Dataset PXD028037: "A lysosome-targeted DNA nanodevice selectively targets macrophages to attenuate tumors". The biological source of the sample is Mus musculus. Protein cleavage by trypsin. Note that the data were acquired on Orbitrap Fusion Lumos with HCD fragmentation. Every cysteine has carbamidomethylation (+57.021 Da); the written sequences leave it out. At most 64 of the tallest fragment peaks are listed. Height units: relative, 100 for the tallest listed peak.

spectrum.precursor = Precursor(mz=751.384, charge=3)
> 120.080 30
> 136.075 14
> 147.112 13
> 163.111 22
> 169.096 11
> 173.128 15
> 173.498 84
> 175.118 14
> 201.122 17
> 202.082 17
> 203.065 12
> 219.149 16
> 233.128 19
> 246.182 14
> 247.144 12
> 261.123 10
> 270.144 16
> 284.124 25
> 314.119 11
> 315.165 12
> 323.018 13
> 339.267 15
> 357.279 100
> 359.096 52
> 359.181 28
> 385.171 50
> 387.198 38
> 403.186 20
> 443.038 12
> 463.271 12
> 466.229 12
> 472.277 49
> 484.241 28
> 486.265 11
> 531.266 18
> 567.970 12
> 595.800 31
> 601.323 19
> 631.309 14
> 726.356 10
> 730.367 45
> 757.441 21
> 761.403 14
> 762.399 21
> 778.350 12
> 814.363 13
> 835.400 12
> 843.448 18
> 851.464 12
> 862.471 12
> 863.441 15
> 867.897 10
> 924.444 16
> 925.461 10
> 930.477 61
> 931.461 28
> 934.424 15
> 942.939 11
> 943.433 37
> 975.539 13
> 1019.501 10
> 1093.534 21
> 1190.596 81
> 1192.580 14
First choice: DSVTVFVSNLPYSIEEPEVK, 99%
Chemical formula: C102H158N22O35; Explained intensity: 40%; Bond coverage: 11 of 19; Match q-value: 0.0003; Protein match: Spliceosome associated factor 3, U4/U6 recycling protein (Sart3, Q9JLI8); Protein positions: 702-721; Order not fixed by the main ion series: D1-S2, V3-T4, V5-L10, P17-E18
Marked peaks: 147.112: y1, 246.182: y2, 472.277: y4, 601.323: y5, 730.367: y6, 843.448: y7, 930.477: y8, 1093.534: y9, 1190.596: y10, 595.800: y10++, 203.065: b2, 403.186: b4, 284.124: b3-H2O, 385.171: b4-H2O, 484.241: b5-H2O, 631.309: b6-H2O, 931.461: b9-H2O, 315.165: internal SNL, 120.080: imm. F, 136.075: imm. Y